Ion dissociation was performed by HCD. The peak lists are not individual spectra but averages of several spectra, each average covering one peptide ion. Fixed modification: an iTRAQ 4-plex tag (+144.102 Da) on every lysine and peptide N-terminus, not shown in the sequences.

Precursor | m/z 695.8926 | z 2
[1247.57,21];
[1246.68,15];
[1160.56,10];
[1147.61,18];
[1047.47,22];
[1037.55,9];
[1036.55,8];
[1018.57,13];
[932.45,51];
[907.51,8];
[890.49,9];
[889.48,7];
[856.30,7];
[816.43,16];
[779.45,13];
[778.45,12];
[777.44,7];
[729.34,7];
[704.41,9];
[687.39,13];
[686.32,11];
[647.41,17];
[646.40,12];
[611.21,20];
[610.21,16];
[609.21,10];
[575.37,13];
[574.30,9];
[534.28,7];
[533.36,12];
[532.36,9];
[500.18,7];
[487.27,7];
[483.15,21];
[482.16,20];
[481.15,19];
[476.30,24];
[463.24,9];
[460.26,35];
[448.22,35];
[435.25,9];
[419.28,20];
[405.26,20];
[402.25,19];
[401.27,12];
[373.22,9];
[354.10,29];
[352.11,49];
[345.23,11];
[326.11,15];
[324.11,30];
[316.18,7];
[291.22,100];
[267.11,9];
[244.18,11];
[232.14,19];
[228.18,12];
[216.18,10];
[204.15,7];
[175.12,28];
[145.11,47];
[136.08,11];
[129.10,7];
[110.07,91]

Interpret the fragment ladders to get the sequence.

The precursor ion at m/z 695.8926 carries charge 2+, so its neutral mass is 1389.771 Da.

y series, reading in from the C-terminus, initial value water plus a proton (19.018):
y1 291.22: +272.20 = K(+144.10)
y2 405.26: +114.04 = N
y3 476.30: +71.04 = A
y4 575.37: +99.07 = V
y5 704.41: +129.04 = E
y? 1018.57: +314.16 = an unassigned stretch
y? 1147.61: +129.04 = E
Step from the final y ion to the whole peptide (MH+): 243.17 = V with the terminal +144.10

From a start of one proton (1.007), the b ions read from the N-terminal end:
b1 244.18: +243.17 = V with the terminal +144.10
b2 373.22: +129.04 = E
b? 487.27: +114.05 = possibly N, or G + G
b? 574.30: +87.03 = S
b? 816.43: +242.13 = perhaps E + L/I (order unknown)

Between the cleavages of b 574.30 and y 704.41, by the precursor mass: 113.08 = L/I

Combined: VE[114.05]SLEVANK. These steps give only the mass of each gap. L is written for L/I.

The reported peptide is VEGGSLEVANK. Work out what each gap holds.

GG weighs 114.043, for the gap of 114.05.
The whole peptide comes to 1389.771 Da, against 1389.771 measured.

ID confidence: 99%
Marked peaks:
291.22  y1
145.11  intact tag
476.30  y3
405.26  y2
402.25  a3
1147.61  y10
816.43  b7
1018.57  y9
575.37  y4
244.18  b1
345.23  a2
216.18  a1
704.41  y5
574.30  b5
373.22  b2
487.27  b4